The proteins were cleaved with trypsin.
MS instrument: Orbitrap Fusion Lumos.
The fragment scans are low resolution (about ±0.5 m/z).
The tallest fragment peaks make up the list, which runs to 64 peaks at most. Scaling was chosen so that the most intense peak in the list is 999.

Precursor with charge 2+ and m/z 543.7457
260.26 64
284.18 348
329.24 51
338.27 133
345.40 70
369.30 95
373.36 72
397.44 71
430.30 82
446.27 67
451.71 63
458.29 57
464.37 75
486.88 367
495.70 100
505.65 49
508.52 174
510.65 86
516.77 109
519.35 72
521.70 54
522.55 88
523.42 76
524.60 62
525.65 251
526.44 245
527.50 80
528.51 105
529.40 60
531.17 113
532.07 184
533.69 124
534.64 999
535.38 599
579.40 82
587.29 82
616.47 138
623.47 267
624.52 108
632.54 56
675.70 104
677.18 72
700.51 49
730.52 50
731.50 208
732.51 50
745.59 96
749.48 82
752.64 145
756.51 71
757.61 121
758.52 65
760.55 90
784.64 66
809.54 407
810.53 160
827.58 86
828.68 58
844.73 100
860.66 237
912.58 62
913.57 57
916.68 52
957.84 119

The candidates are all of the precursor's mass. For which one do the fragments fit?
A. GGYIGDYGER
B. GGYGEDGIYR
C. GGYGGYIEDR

B = GGYGEDGIYR. Matches (b and y ions) = 4 for A, 11 for B and 5 for C.

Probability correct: 0.99
Matched peaks: parent-H2O++ at 534.64, y7+ at 809.54, y8++ at 486.88, y5+ at 623.47, b8-H2O+ at 731.50, y4+ at 508.52, y7+ iso1 at 810.53, y6+ at 752.64, y2+ at 338.27, y5+ iso1 at 624.52, b8+ at 749.48, b6+ at 579.40, b5+ at 464.37, b5-H2O+ at 446.27, b3-H2O+ at 260.26, b9+ at 912.58, b8-H2O+ iso1 at 732.51